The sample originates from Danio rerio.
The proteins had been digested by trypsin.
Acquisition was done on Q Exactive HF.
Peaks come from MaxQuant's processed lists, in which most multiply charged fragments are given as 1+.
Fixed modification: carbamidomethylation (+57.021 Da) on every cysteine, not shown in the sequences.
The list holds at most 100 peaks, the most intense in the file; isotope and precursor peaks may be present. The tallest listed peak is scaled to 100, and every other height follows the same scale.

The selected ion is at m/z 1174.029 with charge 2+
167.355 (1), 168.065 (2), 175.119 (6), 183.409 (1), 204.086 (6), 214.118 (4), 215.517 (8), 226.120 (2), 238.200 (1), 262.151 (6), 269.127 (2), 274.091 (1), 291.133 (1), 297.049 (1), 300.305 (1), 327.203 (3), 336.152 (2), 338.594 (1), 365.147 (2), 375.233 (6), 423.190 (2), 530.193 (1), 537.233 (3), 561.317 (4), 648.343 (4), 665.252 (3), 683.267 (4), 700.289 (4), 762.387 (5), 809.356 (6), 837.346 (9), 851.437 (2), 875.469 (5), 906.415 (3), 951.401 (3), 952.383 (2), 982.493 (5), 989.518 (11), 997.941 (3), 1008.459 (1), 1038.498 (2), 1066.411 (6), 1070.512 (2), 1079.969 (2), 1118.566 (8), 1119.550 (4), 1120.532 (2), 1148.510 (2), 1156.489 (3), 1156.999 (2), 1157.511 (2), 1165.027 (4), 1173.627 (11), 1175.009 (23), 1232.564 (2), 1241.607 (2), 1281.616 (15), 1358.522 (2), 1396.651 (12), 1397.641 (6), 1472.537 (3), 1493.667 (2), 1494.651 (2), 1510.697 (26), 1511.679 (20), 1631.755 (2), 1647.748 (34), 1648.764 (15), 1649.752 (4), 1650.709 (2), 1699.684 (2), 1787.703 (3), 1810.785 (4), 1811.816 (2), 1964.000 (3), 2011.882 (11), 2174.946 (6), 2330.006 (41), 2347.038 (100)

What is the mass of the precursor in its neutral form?
Applying (m/z − 1.00728) × 2 yields 2346.043 Da.

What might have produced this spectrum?
TAYSNYHNDYENLNSWLSR
ID confidence: 90%
Alternatives: n/a

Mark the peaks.
y1 = 175.119; y2 = 262.151; b3 = 336.152; int. YSN = 365.147; y3 = 375.233; b4 = 423.190; int. YHND = 530.193; b5 = 537.233; y4 = 561.317; y5 = 648.343; b6-NH3 = 683.267; b6 = 700.289; y6 = 762.387; a7 = 809.356; b7 = 837.346; y7 = 875.469; b8 = 951.401; y8 = 989.518; y16-NH3++ = 997.941; b9 = 1066.411; y9 = 1118.566; parent-H2O++ = 1165.027; y10 = 1281.616; b11 = 1358.522; y11 = 1396.651; b12 = 1472.537; y12-NH3 = 1493.667; y12 = 1510.697; y13 = 1647.748; y13 isotope = 1648.764; b14 = 1699.684; y14 = 1810.785; y16 = 2011.882; y17 = 2174.946; parent = 2347.038

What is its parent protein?
Periplakin isoform X1 (ppl, A0AC58IPA3), residues 738 to 756.

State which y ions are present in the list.
y1, y2, y3, y4, y5, y6, y7, y8, y9, y10, y11, y12, y13, y14, y16 and y17.

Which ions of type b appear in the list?
b3, b4, b5, b6, b7, b8, b9, b11, b12 and b14.